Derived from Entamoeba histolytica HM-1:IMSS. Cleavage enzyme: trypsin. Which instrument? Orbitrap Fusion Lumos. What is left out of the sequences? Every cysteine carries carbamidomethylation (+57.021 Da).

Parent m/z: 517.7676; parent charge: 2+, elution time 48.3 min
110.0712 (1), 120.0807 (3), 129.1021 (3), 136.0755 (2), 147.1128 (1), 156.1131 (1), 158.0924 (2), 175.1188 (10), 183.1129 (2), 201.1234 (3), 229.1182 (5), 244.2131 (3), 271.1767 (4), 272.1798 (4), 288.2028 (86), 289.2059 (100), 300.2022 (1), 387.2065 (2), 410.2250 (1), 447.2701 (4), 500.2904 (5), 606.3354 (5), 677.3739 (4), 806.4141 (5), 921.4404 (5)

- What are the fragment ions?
  175.1188 → y(1)
229.1182 → b(2)
806.4141 → y(7)
921.4404 → y(8)
606.3354 → y(5)
677.3739 → y(6)
120.0807 → imm. F
201.1234 → a(2)
158.0924 → y(1)-17

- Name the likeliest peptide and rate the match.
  {"LDEAGFQVR": 0.99}

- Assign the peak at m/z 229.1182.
  The signal at m/z 229.1182 corresponds to b(2), namely the first 2 residues (LD), charge 1+.